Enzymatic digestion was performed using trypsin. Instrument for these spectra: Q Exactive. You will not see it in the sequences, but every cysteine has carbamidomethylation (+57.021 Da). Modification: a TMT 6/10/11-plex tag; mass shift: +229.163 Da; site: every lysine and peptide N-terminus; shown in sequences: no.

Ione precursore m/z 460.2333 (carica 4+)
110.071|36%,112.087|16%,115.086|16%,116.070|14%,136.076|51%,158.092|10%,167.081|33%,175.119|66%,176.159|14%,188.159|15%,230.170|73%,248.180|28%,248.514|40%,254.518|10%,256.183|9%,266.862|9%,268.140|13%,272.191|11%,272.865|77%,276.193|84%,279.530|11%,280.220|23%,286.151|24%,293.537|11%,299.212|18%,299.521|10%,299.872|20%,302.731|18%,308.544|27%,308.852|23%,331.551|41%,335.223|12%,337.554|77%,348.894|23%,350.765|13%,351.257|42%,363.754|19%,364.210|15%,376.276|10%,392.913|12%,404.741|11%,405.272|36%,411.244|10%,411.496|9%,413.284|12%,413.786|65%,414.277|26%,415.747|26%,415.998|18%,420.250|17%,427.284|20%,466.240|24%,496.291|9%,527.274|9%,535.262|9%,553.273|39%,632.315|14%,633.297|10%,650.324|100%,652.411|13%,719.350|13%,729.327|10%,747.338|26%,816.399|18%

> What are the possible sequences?
KRT[Phospho]PS[Phospho]PSYQR, probability 0.99

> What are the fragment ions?
112.09 = imm. R-NH3; 136.08 = imm. Y; 158.09 = y1-NH3; 175.12 = y1; 230.17 = whole tag; 248.51 = b2 3+; 286.15 = y2-NH3; 308.85 = b3 3+; 363.75 = b2-NH3 2+; 413.79 = b3-H3PO4 2+; 466.24 = y3; 535.26 = y4-H2O; 553.27 = y4; 632.32 = y5-H2O; 633.30 = y5-NH3; 650.32 = y5; 719.35 = y6-H3PO4; 816.40 = y7-H3PO4

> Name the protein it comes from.
Zinc finger CCCH domain-containing protein 13 (ZC3H13, Q5T200), residues 352 to 361.

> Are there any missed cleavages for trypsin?
2, located after K1 and R2.

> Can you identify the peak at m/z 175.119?
The ion at m/z 175.119 is y1, corresponding to the last residue (R), charge 1+.